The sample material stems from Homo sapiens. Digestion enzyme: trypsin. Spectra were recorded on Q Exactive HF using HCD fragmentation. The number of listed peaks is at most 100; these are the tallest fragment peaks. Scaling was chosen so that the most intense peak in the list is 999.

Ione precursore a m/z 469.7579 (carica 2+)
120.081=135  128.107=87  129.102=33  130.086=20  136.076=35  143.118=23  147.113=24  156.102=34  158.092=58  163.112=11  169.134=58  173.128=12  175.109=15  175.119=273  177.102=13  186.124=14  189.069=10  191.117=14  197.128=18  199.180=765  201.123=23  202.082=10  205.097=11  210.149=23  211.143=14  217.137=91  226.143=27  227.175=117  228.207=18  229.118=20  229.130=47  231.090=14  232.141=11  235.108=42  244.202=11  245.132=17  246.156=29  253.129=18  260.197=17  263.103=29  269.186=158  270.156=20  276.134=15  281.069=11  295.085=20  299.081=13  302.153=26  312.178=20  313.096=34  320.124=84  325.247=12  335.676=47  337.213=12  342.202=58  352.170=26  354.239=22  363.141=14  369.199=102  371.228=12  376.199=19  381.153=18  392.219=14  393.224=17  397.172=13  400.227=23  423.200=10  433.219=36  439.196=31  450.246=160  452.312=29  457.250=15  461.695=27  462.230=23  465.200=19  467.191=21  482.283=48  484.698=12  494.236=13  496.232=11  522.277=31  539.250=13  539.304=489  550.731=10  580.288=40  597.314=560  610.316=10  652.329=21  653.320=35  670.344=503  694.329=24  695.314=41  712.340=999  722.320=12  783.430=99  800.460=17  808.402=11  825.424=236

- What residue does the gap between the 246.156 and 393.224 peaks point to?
  The observed gap, 147.068, agrees with the residue mass of phenylalanine (F), 147.068.

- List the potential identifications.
    IIDFGFAR (secure, 99%)

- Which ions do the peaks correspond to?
  120.08 = Imm-F, 158.09 = y1-NH3, 175.12 = y1, 177.10 = int FG-CO, 199.18 = a2, 201.12 = int ID-CO, 205.10 = int FG, 227.18 = b2, 229.12 = int ID, 229.13 = y2-NH3, 235.11 = int DF-CO, 246.16 = y2, 263.10 = int DF, 276.13 = int GFA, 320.12 = int DFG, 342.20 = b3, 376.20 = y3-NH3, 393.22 = y3, 423.20 = int FGFA, 433.22 = y4-NH3, 450.25 = y4, 467.19 = int DFGF, 580.29 = y5-NH3, 597.31 = y5, 694.33 = y6-H2O, 695.31 = y6-NH3, 712.34 = y6, 808.40 = y7-NH3, 825.42 = y7